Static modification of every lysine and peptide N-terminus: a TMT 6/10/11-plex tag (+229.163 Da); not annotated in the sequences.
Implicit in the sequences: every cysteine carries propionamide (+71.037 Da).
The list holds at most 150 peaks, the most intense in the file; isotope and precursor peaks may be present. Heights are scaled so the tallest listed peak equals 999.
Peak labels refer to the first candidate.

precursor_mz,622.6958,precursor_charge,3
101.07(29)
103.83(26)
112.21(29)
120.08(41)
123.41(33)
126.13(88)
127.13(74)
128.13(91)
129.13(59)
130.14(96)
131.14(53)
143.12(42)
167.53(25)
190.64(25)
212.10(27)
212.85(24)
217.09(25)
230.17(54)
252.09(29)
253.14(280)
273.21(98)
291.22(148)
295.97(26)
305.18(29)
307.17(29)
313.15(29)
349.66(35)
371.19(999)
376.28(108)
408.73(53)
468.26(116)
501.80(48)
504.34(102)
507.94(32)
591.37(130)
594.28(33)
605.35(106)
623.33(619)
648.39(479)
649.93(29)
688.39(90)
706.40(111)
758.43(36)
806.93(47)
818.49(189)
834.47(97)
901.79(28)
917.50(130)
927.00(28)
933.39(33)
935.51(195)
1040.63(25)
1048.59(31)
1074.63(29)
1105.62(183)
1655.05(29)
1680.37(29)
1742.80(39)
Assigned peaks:
376.28: y1 +K
504.34: y2 +Q
591.37: y3 +S
648.39: y4 +G
818.49: y6 +GL
605.35: b3 +N(+0.98)LF
706.40: b4 +T
834.47: b5 +Q
935.51: b6 +T
1048.59: b7 +L
1105.62: b8 +G
688.39: b4-H2O
917.50: b6-H2O
101.07: immonium Q
120.08: immonium F
230.17: whole tag
126.13: tag reporter
127.13: tag reporter
128.13: tag reporter
129.13: tag reporter
130.14: tag reporter
131.14: tag reporter
Match: N(+0.98)LFTQTLGLGSQK
Certainty: near certain, 98%
Also possible: none
Modified residues: deamidation on N1 | Species: Mus musculus | Stretches of unproven order: N1-F3

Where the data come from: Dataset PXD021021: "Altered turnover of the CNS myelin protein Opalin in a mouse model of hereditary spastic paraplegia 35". Sample organism: Mus musculus. Conditions of this sample: material: brain myelin; mixed conditions: wild type and FA2H knockout at 6, 13 and 17 months. The protein sample was treated with trypsin for digestion. Recorded on LTQ Orbitrap Velos. Where isotope peaks gave a fragment's charge, it was converted to its singly charged m/z.